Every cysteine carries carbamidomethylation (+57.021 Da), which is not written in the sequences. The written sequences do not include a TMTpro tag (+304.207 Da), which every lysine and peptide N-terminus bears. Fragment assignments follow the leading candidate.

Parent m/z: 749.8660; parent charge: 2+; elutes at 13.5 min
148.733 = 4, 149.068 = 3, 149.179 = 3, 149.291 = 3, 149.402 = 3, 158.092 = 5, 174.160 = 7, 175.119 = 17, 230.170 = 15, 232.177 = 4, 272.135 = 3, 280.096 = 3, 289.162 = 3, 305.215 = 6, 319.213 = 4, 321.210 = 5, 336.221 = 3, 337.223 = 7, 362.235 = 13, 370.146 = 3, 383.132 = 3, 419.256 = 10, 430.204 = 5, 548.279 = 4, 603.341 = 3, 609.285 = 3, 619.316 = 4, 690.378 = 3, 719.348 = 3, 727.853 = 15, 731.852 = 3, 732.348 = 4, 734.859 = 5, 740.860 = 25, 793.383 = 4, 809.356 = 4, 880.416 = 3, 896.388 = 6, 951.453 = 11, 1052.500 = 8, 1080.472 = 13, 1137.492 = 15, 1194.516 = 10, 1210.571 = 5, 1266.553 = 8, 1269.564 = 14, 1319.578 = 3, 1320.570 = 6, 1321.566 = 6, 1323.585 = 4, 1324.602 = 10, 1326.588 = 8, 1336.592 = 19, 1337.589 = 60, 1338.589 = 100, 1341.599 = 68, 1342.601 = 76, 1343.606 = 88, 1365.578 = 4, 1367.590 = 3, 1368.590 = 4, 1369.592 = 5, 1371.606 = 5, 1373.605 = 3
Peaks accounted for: y1-NH3 158.092 | y1 175.119 | y2-NH3 272.135 | y2 289.162 | tag ion 305.215 | b1 362.235 | y4-NH3 430.204 | y5 548.279 | y6 619.316 | precursor-H2O²⁺ 740.860 | b5 793.383 | b6 880.416 | b7 951.453 | b8 1052.500 | y11 1137.492 | b10 1210.571 | b11 1324.602
Sequences that fit:
1. GPSSCSATGTNR (99%)
Mods: only the fixed ones
Precursor mass error: +0.5 ppm
From protein: Protease 1 (P15636)
Residues: 417-428
Taxon: Achromobacter lyticus
Observed mass: 1497.717 Da
Termini: one end was not made by the enzyme
Residues whose order the peaks leave open: P2-C5, G9-T10

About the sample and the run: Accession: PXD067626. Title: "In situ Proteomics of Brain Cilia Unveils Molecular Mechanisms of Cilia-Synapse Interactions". This one is from Mus musculus. Experimental condition: extract: streptavidin-enriched biotinylated proteins. The peptides come from proteins digested with trypsin. Fragmentation used: HCD.